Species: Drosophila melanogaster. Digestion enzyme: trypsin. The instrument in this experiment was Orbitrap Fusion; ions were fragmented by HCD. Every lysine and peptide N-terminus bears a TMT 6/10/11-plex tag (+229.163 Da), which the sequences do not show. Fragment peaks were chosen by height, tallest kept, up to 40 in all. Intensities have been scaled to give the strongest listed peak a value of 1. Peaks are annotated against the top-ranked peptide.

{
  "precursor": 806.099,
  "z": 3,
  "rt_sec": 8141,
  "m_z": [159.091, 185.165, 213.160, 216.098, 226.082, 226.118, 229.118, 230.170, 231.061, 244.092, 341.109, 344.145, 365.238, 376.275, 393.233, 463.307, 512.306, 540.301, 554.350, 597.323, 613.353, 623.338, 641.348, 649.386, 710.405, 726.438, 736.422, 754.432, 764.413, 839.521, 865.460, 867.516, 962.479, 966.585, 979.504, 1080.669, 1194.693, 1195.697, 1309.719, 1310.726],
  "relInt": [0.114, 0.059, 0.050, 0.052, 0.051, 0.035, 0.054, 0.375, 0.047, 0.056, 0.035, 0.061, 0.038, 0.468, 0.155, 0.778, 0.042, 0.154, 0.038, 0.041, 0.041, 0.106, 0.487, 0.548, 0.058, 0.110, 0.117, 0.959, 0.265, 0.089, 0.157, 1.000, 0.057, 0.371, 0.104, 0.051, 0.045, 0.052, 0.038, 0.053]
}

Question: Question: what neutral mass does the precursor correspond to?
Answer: 2415.275 Da, the result of (m/z minus 1.00728) times 3.

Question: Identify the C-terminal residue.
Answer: Lysine [K].

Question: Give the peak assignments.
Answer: 376.275 -> y1; 463.307 -> y2; 649.386 -> y3; 764.413 -> y4; 865.460 -> y5; 979.504 -> y6; 393.233 -> b1; 540.301 -> b2; 641.348 -> b3; 754.432 -> b4; 867.516 -> b5; 966.585 -> b6; 1194.693 -> b8; 1309.719 -> b9; 962.479 -> y6-17; 623.338 -> b3-18; 736.422 -> b4-18; 365.238 -> a1; 512.306 -> a2; 613.353 -> a3; 726.438 -> a4; 839.521 -> a5; 185.165 -> int(LV-28); 213.160 -> int(LV); 216.098 -> int(NT); 229.118 -> int(LD); 231.061 -> int(DD); 244.092 -> int(DQ); 344.145 -> int(LDD); 159.091 -> imm W; 230.170 -> cleaved tag; 1195.697 -> b8 isotope; 1310.726 -> b9 isotope

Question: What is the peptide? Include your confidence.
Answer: YFTLLVLDDQNTDWSK - near certain

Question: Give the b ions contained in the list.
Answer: b1, b2, b3, b4, b5, b6, b8 and b9.

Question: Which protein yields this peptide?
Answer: Synapsin (Syn, Q24546), residues 133 to 148.

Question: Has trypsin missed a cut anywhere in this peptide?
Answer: It has none.